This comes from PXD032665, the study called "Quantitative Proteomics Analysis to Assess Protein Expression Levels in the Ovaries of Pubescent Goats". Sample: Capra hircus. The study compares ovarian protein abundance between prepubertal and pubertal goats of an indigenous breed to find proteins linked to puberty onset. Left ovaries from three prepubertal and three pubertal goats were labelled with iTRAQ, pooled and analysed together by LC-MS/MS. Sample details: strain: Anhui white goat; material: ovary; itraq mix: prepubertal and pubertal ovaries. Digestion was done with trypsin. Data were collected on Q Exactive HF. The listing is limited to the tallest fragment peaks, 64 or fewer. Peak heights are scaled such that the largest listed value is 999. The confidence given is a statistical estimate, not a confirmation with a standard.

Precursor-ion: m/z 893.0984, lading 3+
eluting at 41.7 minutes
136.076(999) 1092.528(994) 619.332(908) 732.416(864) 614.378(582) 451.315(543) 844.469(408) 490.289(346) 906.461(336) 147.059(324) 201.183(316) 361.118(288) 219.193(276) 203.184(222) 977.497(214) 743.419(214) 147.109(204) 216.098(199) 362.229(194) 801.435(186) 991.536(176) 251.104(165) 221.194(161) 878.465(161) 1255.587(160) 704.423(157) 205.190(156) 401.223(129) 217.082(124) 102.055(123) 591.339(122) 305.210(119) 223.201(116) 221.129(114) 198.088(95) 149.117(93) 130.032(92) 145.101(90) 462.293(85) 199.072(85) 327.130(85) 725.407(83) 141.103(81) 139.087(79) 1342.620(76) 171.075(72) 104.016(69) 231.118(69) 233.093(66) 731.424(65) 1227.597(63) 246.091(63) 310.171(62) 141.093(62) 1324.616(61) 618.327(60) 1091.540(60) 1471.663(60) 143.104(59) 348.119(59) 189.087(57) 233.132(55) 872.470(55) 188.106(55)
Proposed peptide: [+304.2054]-GQELC[+71.0371]ADYSENTFTEYK[+304.2054]
Estimated probability: 90%
Mods: an iTRAQ 8-plex tag on the N-terminus, propionamide on C5 and an iTRAQ 8-plex tag on K17
Precursor error: -3.9 ppm
Intensity explained: 72%
Explained peaks:
136.076: imm Y
1092.528: b7
619.332: b3
732.416: b4
614.378: y2
451.315: y1
844.469: y4
490.289: b2
906.461: b5
361.118: internal C[+71.0371]AD
977.497: b6
743.419: y3
216.098: internal NT
362.229: b1
991.536: y5
251.104: internal YS
878.465: a5
1255.587: b8
704.423: a4
217.082: internal SE
102.055: imm E
591.339: a3
305.210: intact tag
198.088: internal NT-H2O
462.293: a2
199.072: internal SE-H2O
725.407: y3-H2O
1342.620: b9
233.093: internal YS-H2O
1227.597: a8
246.091: internal C[+71.0371]A
1324.616: b9-H2O
1471.663: b10
189.087: internal SE-CO